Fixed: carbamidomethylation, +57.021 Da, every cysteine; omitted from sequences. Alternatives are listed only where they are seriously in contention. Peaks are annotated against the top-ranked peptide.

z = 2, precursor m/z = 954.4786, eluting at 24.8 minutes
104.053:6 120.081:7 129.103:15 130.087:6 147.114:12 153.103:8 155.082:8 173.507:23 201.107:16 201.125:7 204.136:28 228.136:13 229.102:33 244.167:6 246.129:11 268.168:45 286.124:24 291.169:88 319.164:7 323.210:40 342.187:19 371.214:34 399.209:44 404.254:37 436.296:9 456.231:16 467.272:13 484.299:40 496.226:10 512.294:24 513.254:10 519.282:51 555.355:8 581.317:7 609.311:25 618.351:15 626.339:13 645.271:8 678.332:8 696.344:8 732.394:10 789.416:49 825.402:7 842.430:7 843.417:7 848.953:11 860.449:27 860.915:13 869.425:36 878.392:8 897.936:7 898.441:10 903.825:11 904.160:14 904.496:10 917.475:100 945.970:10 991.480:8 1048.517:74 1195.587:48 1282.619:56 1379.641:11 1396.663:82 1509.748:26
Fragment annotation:
147.11 y1
204.14 y2
291.17 y3
404.25 y4
519.28 y5
618.35 y6
732.39 y7
789.42 y8
917.48 y10
1048.52 y11
1195.59 y12
1282.62 y13
1396.66 y14
1509.75 y15
869.43 y17^2+
897.94 y18^2+
268.17 b3
399.21 b4
512.29 b5
626.34 b6
991.48 b9
129.10 y1-18
130.09 y1-17
1379.64 y14-17
860.92 y17-17^2+
153.10 b2-18
609.31 b6-17
696.34 b7-17
842.43 b8-18
843.42 b8-17
371.21 a4
484.30 a5
945.97 precursor-17^2+
155.08 int. GP
201.11 int. PM-28
201.13 int. IS
228.14 int. LN
229.10 int. PM
286.12 int. GPM
342.19 int. PML
456.23 int. PMLN
104.05 imm. M
120.08 imm. F
898.44 y18^2+ iso1
Match: LGPMLNSFMGAGNVDISGK
Confidence in the match: 99%
Next best: nothing close
Modifications: none; Formula: C82H134N22O26S2; Intensity explained: 83%; Backbone bonds with an ion: 17 of 18; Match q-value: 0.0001; From protein: ATPase GET3 (GET3, Q12154); Protein positions: 197-215; Measured neutral mass: 1906.943 Da; Order taken from the database: G10-A11

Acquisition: Source organism: Saccharomyces cerevisiae. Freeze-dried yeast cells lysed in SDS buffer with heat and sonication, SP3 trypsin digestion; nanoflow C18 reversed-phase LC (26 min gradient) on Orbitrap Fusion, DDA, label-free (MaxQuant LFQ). Sample details: method: nano C18 LC, Orbitrap Fusion DDA, label-free. Digestion was done with trypsin. Peptides were fragmented with HCD.